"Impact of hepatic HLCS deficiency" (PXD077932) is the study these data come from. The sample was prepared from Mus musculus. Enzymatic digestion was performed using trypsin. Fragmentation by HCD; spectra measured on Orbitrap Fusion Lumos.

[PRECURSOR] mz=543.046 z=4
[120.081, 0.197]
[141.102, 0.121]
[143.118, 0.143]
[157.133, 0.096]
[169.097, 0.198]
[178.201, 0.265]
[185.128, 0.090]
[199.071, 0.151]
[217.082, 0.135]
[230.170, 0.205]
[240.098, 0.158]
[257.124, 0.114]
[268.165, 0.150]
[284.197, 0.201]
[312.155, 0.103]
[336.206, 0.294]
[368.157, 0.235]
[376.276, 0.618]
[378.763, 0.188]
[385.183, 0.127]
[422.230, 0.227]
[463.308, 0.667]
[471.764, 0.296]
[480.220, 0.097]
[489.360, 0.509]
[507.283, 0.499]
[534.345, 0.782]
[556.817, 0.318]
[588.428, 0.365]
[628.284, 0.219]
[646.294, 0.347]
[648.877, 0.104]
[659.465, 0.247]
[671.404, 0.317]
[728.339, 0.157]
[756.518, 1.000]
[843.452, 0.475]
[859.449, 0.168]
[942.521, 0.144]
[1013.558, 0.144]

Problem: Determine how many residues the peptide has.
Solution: Its length is 18 residues.

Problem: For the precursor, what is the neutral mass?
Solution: With 1.00728 as the proton mass, (m/z − 1.00728) × 4 = 2168.155 Da.

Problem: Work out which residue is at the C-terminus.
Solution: K = lysine.

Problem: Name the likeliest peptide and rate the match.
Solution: QQQFNVQALVAVGDHASK[+229.1629], firm, 99%

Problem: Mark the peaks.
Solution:
m/z 376.276: y1 +K[+229.1629]
m/z 463.308: y2 +S
m/z 534.345: y3 +A
m/z 671.404: y4 +H
m/z 336.206: y4^2+
m/z 843.452: y6 +GD
m/z 422.230: y6^2+
m/z 942.521: y7 +V
m/z 471.764: y7^2+
m/z 1013.558: y8 +A
m/z 507.283: y8^2+
m/z 556.817: y9^2+ +V
m/z 648.877: y11^2+ +AL
m/z 257.124: b2 +QQ
m/z 385.183: b3 +Q
m/z 646.294: b5 +FN
m/z 240.098: b2-17
m/z 368.157: b3-17
m/z 628.284: b5-18
m/z 728.339: b6-17
m/z 157.133: int. AL-28
m/z 185.128: int. AL
m/z 284.197: int. ALV
m/z 120.081: F immonium
m/z 230.170: whole tag

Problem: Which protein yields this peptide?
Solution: Aspartate--tRNA ligase, cytoplasmic (Dars1, Q922B2), residues 82 to 99.

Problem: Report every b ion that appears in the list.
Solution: b2, b3 and b5.

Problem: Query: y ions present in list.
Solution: y1, y2, y3, y4, y6, y7, y8, y9 and y11.